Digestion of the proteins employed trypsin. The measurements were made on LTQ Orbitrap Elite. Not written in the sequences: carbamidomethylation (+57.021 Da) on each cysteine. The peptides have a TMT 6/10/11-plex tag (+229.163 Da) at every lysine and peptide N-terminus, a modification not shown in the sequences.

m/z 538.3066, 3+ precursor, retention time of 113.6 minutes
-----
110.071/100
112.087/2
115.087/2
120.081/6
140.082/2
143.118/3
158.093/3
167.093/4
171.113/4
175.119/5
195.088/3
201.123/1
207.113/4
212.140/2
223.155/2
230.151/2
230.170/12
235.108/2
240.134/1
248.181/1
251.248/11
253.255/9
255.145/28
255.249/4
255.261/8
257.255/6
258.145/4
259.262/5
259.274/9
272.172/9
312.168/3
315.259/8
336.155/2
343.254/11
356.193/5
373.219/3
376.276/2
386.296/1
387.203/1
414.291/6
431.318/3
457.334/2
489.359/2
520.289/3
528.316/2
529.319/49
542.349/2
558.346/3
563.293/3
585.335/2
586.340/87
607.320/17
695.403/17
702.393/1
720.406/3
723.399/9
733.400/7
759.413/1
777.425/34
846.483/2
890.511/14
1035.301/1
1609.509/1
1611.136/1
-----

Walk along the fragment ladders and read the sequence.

Precursor record: m/z 538.3066 | charge 3+ | neutral mass 1611.898 Da.

y series, read from the C-terminus, starting from water plus a proton (19.018):
y1 175.119: +156.101 = R
y2 272.172: +97.053 = P
y3 373.219: +101.047 = T
y4 520.289: +147.070 = F
y5 607.320: +87.031 = S
y6 720.406: +113.086 = L/I
y7 777.425: +57.019 = G
y8 890.511: +113.086 = L/I
From the end of the y ladder to the whole peptide (MH+): 722.39 = an unresolved gap

For the b series, read from the N-terminus and start from a proton (1.007):
b1 343.254: +342.247 = L/I with the terminal +229.16
b2 414.291: +71.037 = A
b3 529.319: +115.028 = a mass that would fit D
b4 586.340: +57.021 = G
b5 723.399: +137.059 = H

These singly charged ions give only part of the sequence: LA[gap 115.028]GHLGLSFTPR. Each L may be isoleucine.

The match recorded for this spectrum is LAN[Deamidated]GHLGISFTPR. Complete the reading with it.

115.028 Da is N[Deamidated], whose residues add up to 115.027.
Calculated mass 1611.894 Da; observed 1611.898 Da.

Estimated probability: 0.99
Fragment assignments: 175.119 [y1], 272.172 [y2], 373.219 [y3], 520.289 [y4], 607.320 [y5], 720.406 [y6], 777.425 [y7], 890.511 [y8], 343.254 [b1], 414.291 [b2], 529.319 [b3], 586.340 [b4], 723.399 [b5], 158.093 [y1-NH3], 255.145 [y2-NH3], 356.193 [y3-NH3], 702.393 [y6-H2O], 759.413 [y7-H2O], 315.259 [a1], 386.296 [a2], 558.346 [a4], 695.403 [a5], 143.118 [LG-CO internal], 167.093 [GH-CO internal], 171.113 [LG internal], 195.088 [GH internal], 201.123 [IS internal], 207.113 [SF-CO internal], 235.108 [SF internal], 240.134 [GIS-H2O internal], 258.145 [GIS internal], 336.155 [SFT internal], 110.071 [Imm-H], 112.087 [Imm-R-NH3], 120.081 [Imm-F], 230.170 [tag ion]